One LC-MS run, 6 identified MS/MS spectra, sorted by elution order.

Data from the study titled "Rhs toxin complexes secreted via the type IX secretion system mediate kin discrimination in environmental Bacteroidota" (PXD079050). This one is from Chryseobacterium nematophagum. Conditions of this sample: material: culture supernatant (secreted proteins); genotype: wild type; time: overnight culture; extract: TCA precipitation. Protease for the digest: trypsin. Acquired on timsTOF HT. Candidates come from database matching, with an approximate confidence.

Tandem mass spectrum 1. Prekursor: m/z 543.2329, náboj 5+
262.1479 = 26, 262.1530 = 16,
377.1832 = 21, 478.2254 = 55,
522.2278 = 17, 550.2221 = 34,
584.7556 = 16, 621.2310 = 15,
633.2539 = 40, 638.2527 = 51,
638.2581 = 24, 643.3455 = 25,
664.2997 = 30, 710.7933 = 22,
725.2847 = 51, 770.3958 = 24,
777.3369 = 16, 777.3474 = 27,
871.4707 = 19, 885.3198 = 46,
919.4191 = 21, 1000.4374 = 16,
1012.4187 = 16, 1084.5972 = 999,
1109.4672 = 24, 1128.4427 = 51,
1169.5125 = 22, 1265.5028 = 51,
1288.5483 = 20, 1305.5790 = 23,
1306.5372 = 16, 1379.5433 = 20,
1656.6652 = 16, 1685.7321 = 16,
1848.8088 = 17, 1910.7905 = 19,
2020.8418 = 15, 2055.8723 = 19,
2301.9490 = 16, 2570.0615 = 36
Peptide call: AAHMSGHLNHNYNHDKC[Carbamidomethyl]SC[Carbamidomethyl]TDSR (prob. 0.99)
Mods: carbamidomethylation on C17 and carbamidomethylation on C19
Molecular formula: C107H162N40O38S3
Monoisotopic mass: 2711.1136 Da
Interpreted peaks: 262.1530 (y2); 377.1832 (y3); 478.2254 (y4); 621.2310 (y5-NH3); 633.2539 (y10++); 638.2581 (y5); 725.2847 (y6); 885.3198 (y7); 919.4191 (b9); 1128.4427 (y9); 1265.5028 (y10); 1379.5433 (y11); 1656.6652 (y13); 2020.8418 (y16); 2301.9490 (y19); 2570.0615 (y21)

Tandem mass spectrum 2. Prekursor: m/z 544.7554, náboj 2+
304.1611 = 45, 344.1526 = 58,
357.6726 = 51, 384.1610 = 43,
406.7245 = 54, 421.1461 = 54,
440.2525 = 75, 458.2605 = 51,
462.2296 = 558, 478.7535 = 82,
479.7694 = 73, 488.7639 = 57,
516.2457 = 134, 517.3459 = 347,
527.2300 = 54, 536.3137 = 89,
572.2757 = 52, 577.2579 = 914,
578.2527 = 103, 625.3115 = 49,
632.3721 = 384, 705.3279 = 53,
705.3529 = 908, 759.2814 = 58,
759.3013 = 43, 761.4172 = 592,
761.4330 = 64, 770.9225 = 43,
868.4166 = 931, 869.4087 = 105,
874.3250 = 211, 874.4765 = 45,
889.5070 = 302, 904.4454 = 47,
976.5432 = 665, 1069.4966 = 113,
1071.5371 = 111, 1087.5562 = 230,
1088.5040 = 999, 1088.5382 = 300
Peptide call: GYYKDTGER (prob. 0.99)
Mods: none
Molecular formula: C47H69N13O17
Monoisotopic mass: 1087.4934 Da
Interpreted peaks: 304.1611 (y2); 344.1526 (y3-NH3); 384.1610 (b3); 462.2296 (y4); 516.2457 (y8++); 577.2579 (y5); 705.3529 (y6); 868.4166 (y7); 1088.5040 (prec)

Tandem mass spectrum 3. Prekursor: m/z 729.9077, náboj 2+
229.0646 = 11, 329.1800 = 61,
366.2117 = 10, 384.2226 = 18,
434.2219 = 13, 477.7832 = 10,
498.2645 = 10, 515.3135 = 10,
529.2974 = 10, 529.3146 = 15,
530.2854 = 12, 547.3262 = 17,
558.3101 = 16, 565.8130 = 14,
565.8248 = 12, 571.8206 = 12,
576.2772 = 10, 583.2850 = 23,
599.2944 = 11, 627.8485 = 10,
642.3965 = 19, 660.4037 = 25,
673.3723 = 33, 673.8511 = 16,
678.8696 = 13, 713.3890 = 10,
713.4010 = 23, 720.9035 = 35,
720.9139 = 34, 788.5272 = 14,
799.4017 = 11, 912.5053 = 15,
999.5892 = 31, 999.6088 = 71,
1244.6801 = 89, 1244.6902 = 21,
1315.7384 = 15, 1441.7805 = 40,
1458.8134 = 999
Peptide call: ITNMPNKLGTNKK (prob. 0.99)
Mods: none
Molecular formula: C62H111N19O19S
Monoisotopic mass: 1457.8024 Da
Interpreted peaks: 329.1800 (b3); 529.3146 (y5-H2O); 530.2854 (y5-NH3); 547.3262 (y5); 565.8248 (y10++); 642.3965 (y6-H2O); 660.4037 (y6); 673.3723 (y12++); 720.9035 (prec-H2O++); 799.4017 (b7); 912.5053 (b8); 999.5892 (y9); 1244.6801 (y11); 1458.8134 (prec)

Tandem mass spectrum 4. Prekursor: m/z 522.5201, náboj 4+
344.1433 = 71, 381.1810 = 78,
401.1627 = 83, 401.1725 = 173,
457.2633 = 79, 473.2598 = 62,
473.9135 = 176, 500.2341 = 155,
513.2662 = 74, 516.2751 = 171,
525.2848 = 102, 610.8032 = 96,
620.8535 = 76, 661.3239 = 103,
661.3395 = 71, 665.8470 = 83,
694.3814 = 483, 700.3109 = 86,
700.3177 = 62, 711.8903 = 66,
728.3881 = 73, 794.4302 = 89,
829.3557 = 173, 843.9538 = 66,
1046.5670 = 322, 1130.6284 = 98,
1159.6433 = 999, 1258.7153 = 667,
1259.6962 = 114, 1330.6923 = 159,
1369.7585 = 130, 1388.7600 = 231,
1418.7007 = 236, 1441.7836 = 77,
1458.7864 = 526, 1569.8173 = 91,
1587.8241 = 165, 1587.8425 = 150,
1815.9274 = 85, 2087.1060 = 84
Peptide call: VGDEVEAEVLTLDREERK (prob. 0.99)
Mods: none
Molecular formula: C87H147N25O34
Monoisotopic mass: 2086.0542 Da
Interpreted peaks: 344.1433 (int DEV); 401.1627 (b4); 473.2598 (y7++); 500.2341 (b5); 620.8535 (y10-H2O++); 694.3814 (y11++); 700.3177 (b7); 794.4302 (y13++); 829.3557 (b8); 843.9538 (y14++); 1046.5670 (y8); 1159.6433 (y9); 1258.7153 (y10); 1369.7585 (y11-H2O); 1441.7836 (y12-NH3); 1458.7864 (y12); 1569.8173 (y13-H2O); 1587.8425 (y13); 1815.9274 (y15)

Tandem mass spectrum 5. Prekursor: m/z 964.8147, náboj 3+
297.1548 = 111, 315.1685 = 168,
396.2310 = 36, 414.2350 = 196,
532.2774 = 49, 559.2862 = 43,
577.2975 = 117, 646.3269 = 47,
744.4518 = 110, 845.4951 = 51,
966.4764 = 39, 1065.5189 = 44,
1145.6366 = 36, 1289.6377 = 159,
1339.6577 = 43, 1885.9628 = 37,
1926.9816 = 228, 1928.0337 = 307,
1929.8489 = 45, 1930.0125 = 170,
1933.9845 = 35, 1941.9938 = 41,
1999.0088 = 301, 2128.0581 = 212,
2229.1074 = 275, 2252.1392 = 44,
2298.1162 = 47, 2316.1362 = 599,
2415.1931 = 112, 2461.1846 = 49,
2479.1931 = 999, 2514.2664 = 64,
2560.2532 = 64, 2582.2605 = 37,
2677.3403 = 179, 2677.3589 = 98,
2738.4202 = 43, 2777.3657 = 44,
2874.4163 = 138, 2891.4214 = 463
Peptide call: NTVVYSTEGGM[Oxidation]DIEHVAEVTPHLIHK (prob. 0.90)
Mods: oxidation on M11
Molecular formula: C126H198N34O42S
Monoisotopic mass: 2891.4124 Da
Interpreted peaks: 297.1548 (b3-H2O); 315.1685 (b3); 396.2310 (b4-H2O); 414.2350 (b4); 559.2862 (b5-H2O); 577.2975 (b5); 646.3269 (b6-H2O); 744.4518 (y6); 845.4951 (y7); 1289.6377 (y23++); 1941.9938 (y17); 1999.0088 (y18); 2128.0581 (y19); 2229.1074 (y20); 2252.1392 (y21-CH4SO); 2298.1162 (y21-H2O); 2316.1362 (y21); 2415.1931 (y22-CH4SO); 2461.1846 (y22-H2O); 2479.1931 (y22); 2514.2664 (y23-CH4SO); 2560.2532 (y23-H2O); 2677.3403 (y24)

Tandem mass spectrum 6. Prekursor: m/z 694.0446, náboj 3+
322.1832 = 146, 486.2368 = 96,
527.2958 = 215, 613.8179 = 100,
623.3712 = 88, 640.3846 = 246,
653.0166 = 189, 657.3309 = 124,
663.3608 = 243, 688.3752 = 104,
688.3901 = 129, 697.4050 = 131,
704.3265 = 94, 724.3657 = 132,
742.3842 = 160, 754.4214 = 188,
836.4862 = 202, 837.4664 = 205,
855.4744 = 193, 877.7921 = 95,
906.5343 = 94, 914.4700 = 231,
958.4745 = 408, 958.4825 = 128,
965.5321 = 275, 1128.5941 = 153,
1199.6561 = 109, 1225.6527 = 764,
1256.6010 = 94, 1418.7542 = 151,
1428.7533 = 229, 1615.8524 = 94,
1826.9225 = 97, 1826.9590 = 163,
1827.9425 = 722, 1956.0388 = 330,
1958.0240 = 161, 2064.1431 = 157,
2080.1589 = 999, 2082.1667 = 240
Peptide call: HILYIGGTPYESNIVYLK (prob. 0.90)
Mods: none
Molecular formula: C99H150N22O27
Monoisotopic mass: 2079.1041 Da
Interpreted peaks: 527.2958 (b4); 613.8179 (b11-H2O++); 640.3846 (b5); 657.3309 (b12-H2O++); 688.3752 (prec-NH3+++); 697.4050 (b6); 704.3265 (int PYESNI); 754.4214 (b7); 836.4862 (y7); 837.4664 (b8-H2O); 855.4744 (b8); 965.5321 (y8); 1128.5941 (y9); 1225.6527 (y10)